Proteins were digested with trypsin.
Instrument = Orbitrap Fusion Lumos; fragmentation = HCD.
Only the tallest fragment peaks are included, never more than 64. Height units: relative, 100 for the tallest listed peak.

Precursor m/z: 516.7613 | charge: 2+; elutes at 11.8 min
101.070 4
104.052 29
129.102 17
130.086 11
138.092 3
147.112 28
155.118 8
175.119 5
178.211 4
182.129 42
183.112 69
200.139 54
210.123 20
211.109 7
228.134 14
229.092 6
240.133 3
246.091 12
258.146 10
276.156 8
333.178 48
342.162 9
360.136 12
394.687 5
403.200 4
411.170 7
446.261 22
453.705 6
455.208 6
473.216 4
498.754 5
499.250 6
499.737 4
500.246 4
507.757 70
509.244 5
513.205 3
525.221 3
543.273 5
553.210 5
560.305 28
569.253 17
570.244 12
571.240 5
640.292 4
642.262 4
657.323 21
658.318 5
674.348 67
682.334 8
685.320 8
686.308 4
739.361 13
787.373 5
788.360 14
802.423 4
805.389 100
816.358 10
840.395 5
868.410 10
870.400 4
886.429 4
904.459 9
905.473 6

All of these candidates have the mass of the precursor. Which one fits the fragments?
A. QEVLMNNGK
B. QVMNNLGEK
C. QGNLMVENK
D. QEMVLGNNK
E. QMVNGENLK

Candidate B.

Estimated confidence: very strong
Peaks accounted for: y7+ (805.39), parent-H2O++ (507.76), y6+ (674.35), a2+ (200.14), y3+ (333.18), imm. M (104.05), y5+ (560.31), y1+ (147.11), y4+ (446.26), y6-NH3+ (657.32), b2-H2O+ (210.12), b5-H2O+ (569.25), y1-H2O+ (129.10), y7-NH3+ (788.36), b2+ (228.13), b7-H2O+ (739.36), internal MN (246.09), internal MNN (360.14), y1-NH3+ (130.09), y2-H2O+ (258.15), y8+ (904.46), y2+ (276.16), b6-H2O+ (682.33), b2-NH3+ (211.11), b4-H2O+ (455.21), internal NN (229.09), y5-NH3+ (543.27), y7-H2O+ (787.37), y7-NH3++ (394.69), b4+ (473.22), y7++ (403.20), a1+ (101.07)